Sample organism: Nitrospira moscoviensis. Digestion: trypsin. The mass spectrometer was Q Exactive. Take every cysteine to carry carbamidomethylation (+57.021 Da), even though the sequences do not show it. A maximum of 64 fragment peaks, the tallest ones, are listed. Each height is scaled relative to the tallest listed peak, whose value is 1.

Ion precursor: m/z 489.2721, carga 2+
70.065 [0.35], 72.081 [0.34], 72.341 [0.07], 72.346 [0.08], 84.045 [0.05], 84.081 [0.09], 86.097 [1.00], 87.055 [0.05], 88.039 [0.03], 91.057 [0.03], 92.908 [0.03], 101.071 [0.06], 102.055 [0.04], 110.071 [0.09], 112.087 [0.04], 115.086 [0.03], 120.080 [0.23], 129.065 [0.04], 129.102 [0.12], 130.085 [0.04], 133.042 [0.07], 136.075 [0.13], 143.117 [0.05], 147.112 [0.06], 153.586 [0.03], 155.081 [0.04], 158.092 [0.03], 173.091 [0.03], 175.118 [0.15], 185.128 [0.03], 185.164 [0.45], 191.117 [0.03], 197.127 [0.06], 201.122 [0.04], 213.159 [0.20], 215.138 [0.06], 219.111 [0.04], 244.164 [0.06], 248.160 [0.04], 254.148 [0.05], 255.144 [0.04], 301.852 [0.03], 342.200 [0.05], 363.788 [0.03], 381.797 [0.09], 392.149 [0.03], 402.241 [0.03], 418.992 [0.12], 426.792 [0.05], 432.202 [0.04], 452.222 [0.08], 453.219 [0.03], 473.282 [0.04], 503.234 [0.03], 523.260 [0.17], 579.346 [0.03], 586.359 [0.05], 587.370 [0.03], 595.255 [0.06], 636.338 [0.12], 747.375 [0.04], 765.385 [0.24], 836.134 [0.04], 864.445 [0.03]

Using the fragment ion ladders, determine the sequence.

Taking the precursor at m/z 489.2721 with its charge of 2+, we get a neutral mass of 976.530 Da.

y series, reading in from the C-terminus, initial value water plus a proton (19.018):
y1 175.118: +156.100 = R
y? 452.222: +277.104 = a gap (could be N + Y, in either order)
y? 523.260: +71.038 = A
y? 636.338: +113.078 = L/I
y? 765.385: +129.047 = E
y? 864.445: +99.060 = V
Last y -> MH+ (whole peptide): 113.09 = L/I

b ions in order from the N-terminus, measured from a proton (1.007):
b2 213.159: +212.152 = a gap (could be L/I + V, in either order)
b3 342.200: +129.041 = E

These singly charged ions give only part of the sequence: LVELA[gap 277.104]R. Mass does not tell L from I, so L stands for either.

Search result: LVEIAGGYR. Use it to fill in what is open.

GGY weighs 277.106, for the gap of 277.104.
Calculated mass 976.534 Da; observed 976.530 Da.

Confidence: 99%
Ions assigned:
72.08 → V immonium
84.05 → E-H2O immonium
86.10 → L/I immonium
101.07 → internal AG-CO
102.06 → E immonium
112.09 → R-NH3 immonium
129.07 → internal AG
136.08 → Y immonium
158.09 → y1-NH3
175.12 → y1
185.13 → internal IA
185.16 → a2
213.16 → b2
342.20 → b3
452.22 → y4
523.26 → y5
636.34 → y6
747.38 → y7-H2O
765.39 → y7
864.45 → y8